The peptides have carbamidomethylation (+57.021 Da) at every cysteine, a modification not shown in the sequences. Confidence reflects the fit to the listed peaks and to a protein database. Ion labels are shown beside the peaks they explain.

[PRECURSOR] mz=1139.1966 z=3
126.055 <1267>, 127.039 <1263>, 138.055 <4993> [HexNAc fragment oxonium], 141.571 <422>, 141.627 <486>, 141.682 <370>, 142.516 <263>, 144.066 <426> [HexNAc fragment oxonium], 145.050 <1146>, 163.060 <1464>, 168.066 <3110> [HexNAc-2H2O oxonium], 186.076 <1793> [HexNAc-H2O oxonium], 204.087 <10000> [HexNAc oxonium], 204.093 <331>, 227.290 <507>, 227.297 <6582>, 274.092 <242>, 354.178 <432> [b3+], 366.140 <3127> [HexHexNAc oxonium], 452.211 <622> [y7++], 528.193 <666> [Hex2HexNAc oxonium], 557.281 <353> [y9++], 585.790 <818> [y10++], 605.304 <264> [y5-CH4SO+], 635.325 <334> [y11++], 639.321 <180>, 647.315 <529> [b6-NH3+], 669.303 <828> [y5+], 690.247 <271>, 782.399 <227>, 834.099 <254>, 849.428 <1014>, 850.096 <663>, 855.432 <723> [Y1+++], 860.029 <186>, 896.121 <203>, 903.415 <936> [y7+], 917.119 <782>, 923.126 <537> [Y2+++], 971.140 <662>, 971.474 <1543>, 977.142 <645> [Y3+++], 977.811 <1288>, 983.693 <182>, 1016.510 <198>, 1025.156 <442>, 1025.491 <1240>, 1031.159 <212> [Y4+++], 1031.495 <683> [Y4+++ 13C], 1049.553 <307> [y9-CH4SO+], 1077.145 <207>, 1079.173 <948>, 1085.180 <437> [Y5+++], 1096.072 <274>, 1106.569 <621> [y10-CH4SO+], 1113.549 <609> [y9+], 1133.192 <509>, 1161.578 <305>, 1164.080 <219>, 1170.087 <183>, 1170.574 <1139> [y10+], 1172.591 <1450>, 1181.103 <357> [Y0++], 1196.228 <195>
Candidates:
  QPQPN(HexNAc2Hex4)VSELVVGPLPHPSYM(ox)R	90%
Calculated monoisotopic mass: 3414.5647 Da; Error: +0.9 ppm; Explained intensity: 56%; Bond coverage: 6 of 20

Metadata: The sample originates from Homo sapiens. Peptides were generated by digestion with trypsin. Peptides were fragmented with HCD and the spectra were recorded on Orbitrap Exploris 480.